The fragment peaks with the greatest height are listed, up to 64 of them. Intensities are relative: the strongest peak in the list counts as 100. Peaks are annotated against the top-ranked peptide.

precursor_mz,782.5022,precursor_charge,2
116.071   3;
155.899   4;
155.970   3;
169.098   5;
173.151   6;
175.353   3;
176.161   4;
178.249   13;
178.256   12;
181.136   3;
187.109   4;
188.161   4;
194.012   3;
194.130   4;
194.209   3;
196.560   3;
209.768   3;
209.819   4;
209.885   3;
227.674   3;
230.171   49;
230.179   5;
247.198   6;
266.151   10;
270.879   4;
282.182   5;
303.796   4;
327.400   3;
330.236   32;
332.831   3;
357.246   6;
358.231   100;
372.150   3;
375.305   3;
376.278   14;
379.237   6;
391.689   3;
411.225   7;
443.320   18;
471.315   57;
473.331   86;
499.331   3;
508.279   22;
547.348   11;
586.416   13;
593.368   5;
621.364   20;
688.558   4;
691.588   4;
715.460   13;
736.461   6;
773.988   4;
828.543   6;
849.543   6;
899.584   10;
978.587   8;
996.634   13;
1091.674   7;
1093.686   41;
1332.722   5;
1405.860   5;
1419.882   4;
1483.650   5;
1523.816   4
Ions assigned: int(PA) 169.098 | whole tag 230.171 | int(PPA) 266.151 | int(PAL) 282.182 | a1 330.236 | b1 358.231 | y1 376.278 | int(LPPA) 379.237 | int(PALE) 411.225 | a2 443.320 | b2 471.315 | y2 473.331 | int(PPALE) 508.279 | y8 2+ 547.348 | y3 586.416 | int(PPALEL) 621.364 | y4 715.460 | b5 736.461 | p-NH3 2+ 773.988 | y5 828.543 | b6 849.543 | y6 899.584 | b7 978.587 | y7 996.634 | b8 1091.674 | y8 1093.686
First choice: [TMT6plex]-QLPPALELPK[TMT6plex]
Certainty: confident
Modified residues: a TMT 6/10/11-plex tag on the N-terminus and a TMT 6/10/11-plex tag on K10
Error: +6.2 ppm
Explained intensity: 77%
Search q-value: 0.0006
From protein: NH(3)-dependent NAD(+) synthetase (nadE, B8FWX5)
Protein positions: 242-251
Taxon: Desulfitobacterium hafniense
Neutral mass: 1562.990 Da

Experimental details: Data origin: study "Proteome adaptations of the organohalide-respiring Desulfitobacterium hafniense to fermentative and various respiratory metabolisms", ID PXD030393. Taxon: Desulfitobacterium hafniense DCB-2. Conditions of this sample: strain: DCB-2; material: cells; extract: OFF-Gel peptide fraction; fraction: 06. The proteins underwent trypsin digestion. These are HCD spectra acquired on Orbitrap Fusion Lumos.